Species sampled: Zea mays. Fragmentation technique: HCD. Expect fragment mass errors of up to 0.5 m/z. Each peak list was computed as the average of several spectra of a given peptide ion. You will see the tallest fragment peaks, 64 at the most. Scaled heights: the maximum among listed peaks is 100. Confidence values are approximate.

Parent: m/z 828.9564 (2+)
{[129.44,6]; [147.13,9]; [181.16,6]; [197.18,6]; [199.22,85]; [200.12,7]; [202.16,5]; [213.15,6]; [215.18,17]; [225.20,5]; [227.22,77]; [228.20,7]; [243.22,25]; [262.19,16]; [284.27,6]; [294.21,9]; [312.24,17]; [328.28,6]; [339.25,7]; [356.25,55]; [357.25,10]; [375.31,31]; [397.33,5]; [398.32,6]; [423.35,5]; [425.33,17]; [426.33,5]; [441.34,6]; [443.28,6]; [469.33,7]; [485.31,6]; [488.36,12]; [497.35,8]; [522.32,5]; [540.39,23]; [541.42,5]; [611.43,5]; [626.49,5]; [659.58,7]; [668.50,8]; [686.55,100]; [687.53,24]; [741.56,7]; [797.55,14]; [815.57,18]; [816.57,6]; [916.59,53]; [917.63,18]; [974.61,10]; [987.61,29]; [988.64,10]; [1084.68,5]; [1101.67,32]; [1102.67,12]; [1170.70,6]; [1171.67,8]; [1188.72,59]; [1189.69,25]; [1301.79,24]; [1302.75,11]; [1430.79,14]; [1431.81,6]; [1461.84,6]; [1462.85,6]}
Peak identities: y1 (147.13); a2 (199.22); b2 (227.22); y2 (262.19); a3 (328.28); b3-NH3 (339.25); b3 (356.25); y3 (375.31); a4 (441.34); b4 (469.33); y9-H2O(2+) (485.31); y4 (488.36); y6-H2O (668.50); y6 (686.55); y6+i (687.53); b7 (741.56); y7-H2O (797.55); y7 (815.57); y7+i (816.57); y8 (916.59); y8+i (917.63); y9 (987.61); y9+i (988.64); y10-NH3 (1084.68); y10 (1101.67); y10+i (1102.67); y11-H2O (1170.70); y11-NH3 (1171.67); y11 (1188.72); y11+i (1189.69); y12 (1301.79); y12+i (1302.75); y13 (1430.79); y13+i (1431.81)
Possible sequences:
  LLELSNATEPTILDK: almost certain
Explained intensity: 76%